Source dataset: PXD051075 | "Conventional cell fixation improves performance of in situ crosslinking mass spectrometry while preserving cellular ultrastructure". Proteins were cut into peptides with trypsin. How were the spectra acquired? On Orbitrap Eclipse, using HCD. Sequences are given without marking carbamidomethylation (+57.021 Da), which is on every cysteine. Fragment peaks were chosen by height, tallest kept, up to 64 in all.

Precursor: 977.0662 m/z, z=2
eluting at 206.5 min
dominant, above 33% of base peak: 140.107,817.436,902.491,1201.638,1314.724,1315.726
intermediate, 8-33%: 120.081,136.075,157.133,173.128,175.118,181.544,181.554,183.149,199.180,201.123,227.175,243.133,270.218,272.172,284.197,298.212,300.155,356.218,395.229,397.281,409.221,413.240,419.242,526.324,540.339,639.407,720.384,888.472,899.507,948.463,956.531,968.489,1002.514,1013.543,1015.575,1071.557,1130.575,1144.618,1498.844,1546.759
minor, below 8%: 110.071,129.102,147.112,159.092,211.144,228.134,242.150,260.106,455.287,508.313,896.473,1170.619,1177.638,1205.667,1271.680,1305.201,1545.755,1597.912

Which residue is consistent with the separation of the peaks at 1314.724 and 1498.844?
The spacing comes out at 184.120. That corresponds to lysine (K) with propionylation, residue mass 184.121.

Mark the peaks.
y1 +R (175.118), y3 +LM (419.242), y7 (902.491), y8 +L (1015.575), y9 +E (1144.618), y10 +G (1201.638), y11 +L (1314.724), y12 +K[Propionyl] (1498.844), y13 +V (1597.912), b2 +LL (227.175), b3 +E (356.218), b4 +V (455.287), b5 +K[Propionyl] (639.407), b9^2 (526.324), a2 (199.180), internal-LP-28 (183.149), internal-LP (211.144), internal-LE (243.133), internal-K[Propionyl]L-28 (270.218), internal-VK[Propionyl] (284.197), internal-K[Propionyl]L (298.212), internal-LGE (300.155), internal-EVK[Propionyl]-18 (395.229), internal-VK[Propionyl]L (397.281), internal-EVK[Propionyl] (413.240), immonium W (159.092), y11 isotope (1315.726)

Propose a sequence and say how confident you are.
LLEVK[Propionyl]LGELPSWILMR
Confidence: very likely, 90%

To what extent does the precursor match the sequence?
Calculation gives m/z 977.0657, hence an error of +0.5 ppm.

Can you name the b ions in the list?
b2, b3, b4, b5 and b9.

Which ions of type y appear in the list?
y1, y3, y7, y8, y9, y10, y11, y12 and y13.